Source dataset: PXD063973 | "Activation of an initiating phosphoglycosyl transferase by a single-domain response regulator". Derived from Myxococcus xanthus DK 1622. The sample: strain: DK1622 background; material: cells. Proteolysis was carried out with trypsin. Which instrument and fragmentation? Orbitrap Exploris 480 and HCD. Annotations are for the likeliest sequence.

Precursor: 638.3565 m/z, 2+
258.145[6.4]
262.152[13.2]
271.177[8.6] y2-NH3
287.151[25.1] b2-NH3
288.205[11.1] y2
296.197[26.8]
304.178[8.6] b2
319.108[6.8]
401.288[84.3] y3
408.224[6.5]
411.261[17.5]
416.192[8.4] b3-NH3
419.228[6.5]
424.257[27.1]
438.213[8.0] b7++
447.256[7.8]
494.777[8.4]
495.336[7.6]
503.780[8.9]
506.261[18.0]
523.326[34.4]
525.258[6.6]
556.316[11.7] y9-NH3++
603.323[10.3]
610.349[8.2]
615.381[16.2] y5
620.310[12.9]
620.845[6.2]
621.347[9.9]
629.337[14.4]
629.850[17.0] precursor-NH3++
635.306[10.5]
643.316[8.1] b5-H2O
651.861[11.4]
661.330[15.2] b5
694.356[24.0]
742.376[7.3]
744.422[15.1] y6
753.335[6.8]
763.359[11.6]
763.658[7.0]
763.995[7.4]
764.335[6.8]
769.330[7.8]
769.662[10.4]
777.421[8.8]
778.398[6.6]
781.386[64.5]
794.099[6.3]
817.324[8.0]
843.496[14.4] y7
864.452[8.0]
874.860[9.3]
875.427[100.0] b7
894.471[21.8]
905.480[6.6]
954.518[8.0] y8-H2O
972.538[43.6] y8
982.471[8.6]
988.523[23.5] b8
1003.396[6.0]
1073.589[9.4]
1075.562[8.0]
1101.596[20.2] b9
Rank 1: FREVEVDLLR
How sure: 0.99
Other possibilities: nothing close
Chemical formula: C57H94N16O17
Calculated monoisotopic mass: 1274.6983 Da
Intensity explained: 45%
Cleavages seen: 7 of 9
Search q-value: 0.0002
Source protein: Helicase HerA central domain-containing protein (MXAN_1591, Q1DBY0)
Protein's organism: Myxococcus xanthus
Neutral mass: 1274.698 Da